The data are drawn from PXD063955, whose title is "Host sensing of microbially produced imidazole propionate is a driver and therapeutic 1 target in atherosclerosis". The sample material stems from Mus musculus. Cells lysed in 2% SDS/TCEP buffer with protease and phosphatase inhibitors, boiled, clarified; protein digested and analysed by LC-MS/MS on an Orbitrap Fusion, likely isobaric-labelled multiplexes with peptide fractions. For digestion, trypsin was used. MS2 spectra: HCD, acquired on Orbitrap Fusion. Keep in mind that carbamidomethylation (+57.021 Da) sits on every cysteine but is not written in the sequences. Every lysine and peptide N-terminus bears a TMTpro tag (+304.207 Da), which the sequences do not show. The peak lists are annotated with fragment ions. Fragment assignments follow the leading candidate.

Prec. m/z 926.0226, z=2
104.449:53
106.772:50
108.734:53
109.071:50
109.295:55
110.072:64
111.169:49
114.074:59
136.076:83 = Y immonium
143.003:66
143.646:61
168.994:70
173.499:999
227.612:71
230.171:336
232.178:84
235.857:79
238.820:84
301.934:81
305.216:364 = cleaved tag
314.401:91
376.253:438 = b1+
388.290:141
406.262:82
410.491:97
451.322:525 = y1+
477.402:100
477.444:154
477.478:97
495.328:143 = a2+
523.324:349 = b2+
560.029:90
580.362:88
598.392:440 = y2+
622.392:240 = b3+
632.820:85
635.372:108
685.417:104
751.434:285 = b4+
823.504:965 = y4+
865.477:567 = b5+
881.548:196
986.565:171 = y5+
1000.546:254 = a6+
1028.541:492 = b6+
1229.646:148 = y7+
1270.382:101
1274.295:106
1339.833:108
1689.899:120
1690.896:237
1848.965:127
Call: AFVENYPQFK (confidence 0.99)
Mods: only the fixed ones
Error: +4.5 ppm
Bonds covered: 8 of 9
Source protein: Vacuolar protein sorting-associated protein 45 (Vps45, P97390)
Organism: Mus musculus
Neutral mass: 1850.031 Da
Stretches of unproven order: P7-Q8